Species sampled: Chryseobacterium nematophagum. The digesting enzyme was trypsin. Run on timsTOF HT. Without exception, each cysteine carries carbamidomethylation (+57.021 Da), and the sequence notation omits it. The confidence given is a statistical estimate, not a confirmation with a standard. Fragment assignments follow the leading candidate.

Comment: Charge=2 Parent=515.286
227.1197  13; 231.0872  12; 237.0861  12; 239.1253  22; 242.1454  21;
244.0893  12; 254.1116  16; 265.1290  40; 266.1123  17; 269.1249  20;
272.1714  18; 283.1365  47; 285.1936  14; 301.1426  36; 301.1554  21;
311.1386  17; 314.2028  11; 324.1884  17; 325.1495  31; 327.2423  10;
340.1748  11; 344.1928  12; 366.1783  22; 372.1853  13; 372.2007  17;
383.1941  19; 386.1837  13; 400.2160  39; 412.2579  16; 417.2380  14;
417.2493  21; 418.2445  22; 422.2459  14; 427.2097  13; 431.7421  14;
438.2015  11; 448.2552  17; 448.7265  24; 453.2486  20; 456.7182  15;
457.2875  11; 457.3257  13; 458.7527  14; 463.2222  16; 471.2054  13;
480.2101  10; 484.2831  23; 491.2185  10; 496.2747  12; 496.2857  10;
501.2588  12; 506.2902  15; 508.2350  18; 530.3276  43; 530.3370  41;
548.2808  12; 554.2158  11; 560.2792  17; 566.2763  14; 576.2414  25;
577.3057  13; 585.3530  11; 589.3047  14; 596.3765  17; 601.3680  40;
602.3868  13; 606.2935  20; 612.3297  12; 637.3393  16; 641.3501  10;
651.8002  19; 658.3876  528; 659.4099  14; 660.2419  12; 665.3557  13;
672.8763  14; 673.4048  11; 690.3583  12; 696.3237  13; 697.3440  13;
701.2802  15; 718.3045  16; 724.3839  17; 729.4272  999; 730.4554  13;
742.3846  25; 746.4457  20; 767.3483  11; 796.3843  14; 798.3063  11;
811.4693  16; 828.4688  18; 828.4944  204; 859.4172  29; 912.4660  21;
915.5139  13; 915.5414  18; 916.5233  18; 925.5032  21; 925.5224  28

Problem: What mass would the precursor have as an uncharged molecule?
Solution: Take the m/z, subtract 1.00728, multiply what remains by 2, and you get 1028.557 Da.

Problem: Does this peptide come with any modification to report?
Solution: No, none to report.

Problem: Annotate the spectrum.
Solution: 417.2493 (y3 +LER), 530.3276 (y4 +L), 601.3680 (y5 +A), 658.3876 (y6 +G), 729.4272 (y7 +A), 828.4944 (y8 +V), 915.5139 (y9 +S), 301.1554 (b3 +NSV), 372.1853 (b4 +A), 400.2160 (y3-NH3), 641.3501 (y6-NH3), 811.4693 (y8-NH3), 283.1365 (b3-H2O), 344.1928 (a4), 506.2902 (parent-H2O++)

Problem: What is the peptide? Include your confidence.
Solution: NSVAGALLER
Confidence: 99%

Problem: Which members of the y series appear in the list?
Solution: y3, y4, y5, y6, y7, y8 and y9.

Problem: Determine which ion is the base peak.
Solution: That peak, m/z 729.4272, is y7: the last 7 residues (AGALLER), charge 1+.

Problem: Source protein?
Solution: Fibrobacter succinogenes major paralogous domain-containing protein (D1632_06880, A0A3M7LBJ6), residues 575 to 584.

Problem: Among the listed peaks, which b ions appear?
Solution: b3 and b4.